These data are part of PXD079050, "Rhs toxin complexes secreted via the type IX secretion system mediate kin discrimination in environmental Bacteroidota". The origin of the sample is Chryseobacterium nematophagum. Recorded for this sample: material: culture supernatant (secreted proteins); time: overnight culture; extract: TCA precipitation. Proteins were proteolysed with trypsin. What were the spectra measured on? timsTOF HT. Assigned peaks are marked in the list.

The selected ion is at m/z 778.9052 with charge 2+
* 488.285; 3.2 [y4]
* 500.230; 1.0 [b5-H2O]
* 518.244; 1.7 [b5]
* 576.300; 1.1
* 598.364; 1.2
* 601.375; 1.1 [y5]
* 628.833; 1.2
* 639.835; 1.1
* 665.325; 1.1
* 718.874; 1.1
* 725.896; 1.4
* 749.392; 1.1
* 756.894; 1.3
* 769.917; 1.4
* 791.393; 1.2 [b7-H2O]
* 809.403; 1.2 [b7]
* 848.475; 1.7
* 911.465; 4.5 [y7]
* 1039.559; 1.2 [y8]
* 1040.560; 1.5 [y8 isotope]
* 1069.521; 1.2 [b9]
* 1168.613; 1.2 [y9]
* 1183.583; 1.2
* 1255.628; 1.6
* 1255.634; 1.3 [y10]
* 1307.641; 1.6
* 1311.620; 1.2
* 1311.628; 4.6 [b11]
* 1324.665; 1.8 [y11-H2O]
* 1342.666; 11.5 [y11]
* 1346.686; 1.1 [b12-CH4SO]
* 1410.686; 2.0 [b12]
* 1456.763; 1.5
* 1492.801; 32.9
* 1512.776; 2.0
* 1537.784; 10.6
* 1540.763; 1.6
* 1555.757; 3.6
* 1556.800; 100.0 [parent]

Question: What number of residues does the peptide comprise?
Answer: 13 amino acid residues.

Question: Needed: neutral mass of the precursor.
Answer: 1555.796 Da, from (m/z − 1.00728) × 2.

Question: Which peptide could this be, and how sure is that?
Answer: TLSSEKYM[Oxidation]INQVK
Assignment confidence: 0.99
Other possibilities: none

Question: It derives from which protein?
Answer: M13 family peptidase (D1632_14295, A0A3M7L7M8), residues 629 to 641; number of other genes with the same peptide: 1.